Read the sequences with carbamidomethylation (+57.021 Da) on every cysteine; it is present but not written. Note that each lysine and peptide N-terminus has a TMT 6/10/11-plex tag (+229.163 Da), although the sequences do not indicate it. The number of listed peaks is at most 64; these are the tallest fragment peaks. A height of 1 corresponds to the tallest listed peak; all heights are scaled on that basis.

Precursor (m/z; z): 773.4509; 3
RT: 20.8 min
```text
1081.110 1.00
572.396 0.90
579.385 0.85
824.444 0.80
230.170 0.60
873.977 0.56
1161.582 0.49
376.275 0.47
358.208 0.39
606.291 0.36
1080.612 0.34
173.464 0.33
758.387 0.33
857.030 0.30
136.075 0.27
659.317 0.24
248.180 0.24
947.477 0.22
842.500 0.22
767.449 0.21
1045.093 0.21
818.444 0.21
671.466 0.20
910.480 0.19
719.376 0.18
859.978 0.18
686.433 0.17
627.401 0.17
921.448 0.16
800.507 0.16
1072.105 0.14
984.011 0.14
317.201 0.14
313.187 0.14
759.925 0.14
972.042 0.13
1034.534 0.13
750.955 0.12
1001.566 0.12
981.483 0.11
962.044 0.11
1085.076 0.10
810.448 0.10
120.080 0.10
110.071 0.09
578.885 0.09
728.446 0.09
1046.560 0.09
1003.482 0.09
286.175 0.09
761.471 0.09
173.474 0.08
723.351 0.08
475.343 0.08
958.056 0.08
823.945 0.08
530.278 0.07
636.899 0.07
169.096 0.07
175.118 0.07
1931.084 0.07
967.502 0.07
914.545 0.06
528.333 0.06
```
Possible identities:
1) SSSDLVEVDKEVPVK (prob. 0.99)
Molecular formula: C94[13C]12H179N20[15N]3O33
Monoisotopic mass: 2317.3349 Da
Explained intensity: 52%
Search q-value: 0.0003
Protein match: Endoplasmic reticulum junction formation protein lunapark (CTHT_0011300, G0S0U8)
Species: Chaetomium thermophilum
Observed mass: 2317.331 Da
Residues whose order the peaks leave open: none
Fragment assignments: y1 376.28 | y2 475.34 | y3 572.40 | y4 671.47 | y5 800.51 | y6(2+) 579.39 | y7(2+) 636.90 | y8(2+) 686.43 | y9(2+) 750.96 | y11(2+) 857.03 | y12(2+) 914.55 | y13(2+) 958.06 | b1 317.20 | b4 606.29 | b5 719.38 | b6 818.44 | b8 1046.56 | b9 1161.58 | b10(2+) 759.93 | b11(2+) 824.44 | b12(2+) 873.98 | b14(2+) 972.04 | precursor-H2O(3+) 767.45 | tag ion 230.17

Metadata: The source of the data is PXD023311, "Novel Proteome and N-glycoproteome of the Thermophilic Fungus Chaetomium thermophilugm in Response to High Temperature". Sample source (organism): Thermochaetoides thermophila. Sample details: strain: CGMCC 3.17990; material: mycelium; medium: CCM medium; time: 3 days growth; temperature: 30, 50 and 55 °C mixed in one TMT set; fraction: 12. The sample was digested using trypsin. Mass spectrometer Q Exactive Plus, fragmentation HCD.